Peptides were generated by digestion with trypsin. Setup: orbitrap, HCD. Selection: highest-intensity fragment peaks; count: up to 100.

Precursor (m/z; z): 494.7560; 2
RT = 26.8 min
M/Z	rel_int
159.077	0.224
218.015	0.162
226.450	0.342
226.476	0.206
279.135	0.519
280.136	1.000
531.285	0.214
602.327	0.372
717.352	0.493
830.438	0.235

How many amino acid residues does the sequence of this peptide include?
9 residues long.

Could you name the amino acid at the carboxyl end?
The residue is arginine (R).

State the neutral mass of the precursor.
Neutral mass: 987.497 Da; formula: (m/z − 1.00728) × 2.

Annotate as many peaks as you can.
  531.285 y4
  602.327 y5
  717.352 y6
  830.438 y7
  159.077 b2

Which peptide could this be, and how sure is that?
SALDALENR
Confidence: highly likely, 95%
Next best: n/a

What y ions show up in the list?
y4, y5, y6 and y7.

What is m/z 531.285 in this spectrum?
m/z 531.285 = y4; the last 4 residues (LENR), charge 1+.

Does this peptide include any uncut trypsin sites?
Zero missed sites.

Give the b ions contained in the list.
b2.